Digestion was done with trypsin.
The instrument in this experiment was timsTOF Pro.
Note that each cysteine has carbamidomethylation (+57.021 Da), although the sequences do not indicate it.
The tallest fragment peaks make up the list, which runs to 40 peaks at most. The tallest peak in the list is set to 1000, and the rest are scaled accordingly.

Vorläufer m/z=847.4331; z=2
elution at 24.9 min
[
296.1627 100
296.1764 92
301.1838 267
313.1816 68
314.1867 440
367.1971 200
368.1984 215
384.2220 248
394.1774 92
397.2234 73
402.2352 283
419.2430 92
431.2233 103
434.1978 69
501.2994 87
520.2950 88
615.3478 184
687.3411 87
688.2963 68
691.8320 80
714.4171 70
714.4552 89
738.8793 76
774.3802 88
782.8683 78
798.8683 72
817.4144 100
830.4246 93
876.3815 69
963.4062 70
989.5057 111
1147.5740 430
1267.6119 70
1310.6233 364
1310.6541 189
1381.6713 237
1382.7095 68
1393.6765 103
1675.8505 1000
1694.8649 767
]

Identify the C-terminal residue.
Residue: lysine (K).

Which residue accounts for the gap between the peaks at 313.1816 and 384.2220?
It works out to 71.0404, which fits alanine (A) (residue mass 71.0371).

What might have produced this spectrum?
QAIAYGTQM(ox)VGGVTPGK [firm, 99%]

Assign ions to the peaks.
* 301.18 = y3
* 402.24 = y4
* 501.30 = y5
* 615.35 = y7
* 714.42 = y8
* 431.22 = y9^2+
* 989.51 = y10
* 1147.57 = y12
* 1310.65 = y13
* 1381.67 = y14
* 313.18 = b3
* 384.22 = b4
* 1393.68 = b14
* 738.88 = y15-18^2+
* 296.16 = b3-17
* 367.20 = b4-17
* 687.34 = b7-18
* 963.41 = b9-17